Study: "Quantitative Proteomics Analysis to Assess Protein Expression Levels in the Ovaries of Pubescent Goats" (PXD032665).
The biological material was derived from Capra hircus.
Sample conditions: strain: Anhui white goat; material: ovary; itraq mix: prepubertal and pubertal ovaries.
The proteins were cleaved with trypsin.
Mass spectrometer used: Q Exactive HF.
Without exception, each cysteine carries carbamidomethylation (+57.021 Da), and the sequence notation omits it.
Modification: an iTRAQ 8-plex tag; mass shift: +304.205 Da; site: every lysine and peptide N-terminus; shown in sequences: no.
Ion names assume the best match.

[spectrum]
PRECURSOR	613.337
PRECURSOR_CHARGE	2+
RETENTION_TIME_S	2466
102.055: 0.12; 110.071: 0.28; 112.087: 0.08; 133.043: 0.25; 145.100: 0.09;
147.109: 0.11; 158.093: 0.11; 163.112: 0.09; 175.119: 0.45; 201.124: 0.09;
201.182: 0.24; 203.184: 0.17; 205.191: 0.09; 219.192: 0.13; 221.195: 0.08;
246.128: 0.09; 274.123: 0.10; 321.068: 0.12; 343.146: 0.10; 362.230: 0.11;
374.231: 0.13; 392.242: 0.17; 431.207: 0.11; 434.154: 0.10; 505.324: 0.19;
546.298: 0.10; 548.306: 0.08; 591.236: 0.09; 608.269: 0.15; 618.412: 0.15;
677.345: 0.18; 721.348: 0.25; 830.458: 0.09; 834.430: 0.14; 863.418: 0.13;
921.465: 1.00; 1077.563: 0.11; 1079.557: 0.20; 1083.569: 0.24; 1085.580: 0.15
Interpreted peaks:
y1	175.119
y4	608.269
y5	721.348
y6	834.430
b1	392.242
b2	505.324
b3	618.412
y1-NH3	158.093
y3-NH3	431.207
y4-NH3	591.236
internal LCC	434.154
Imm-R-NH3	112.087
Imm-C(cam)	133.043
Peptide call: SILCCLR (confidence 95%)
Mods: only the fixed ones
Matched intensity: 34%
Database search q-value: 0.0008
Observed mass: 1224.659 Da
Stretches of unproven order: C4-L6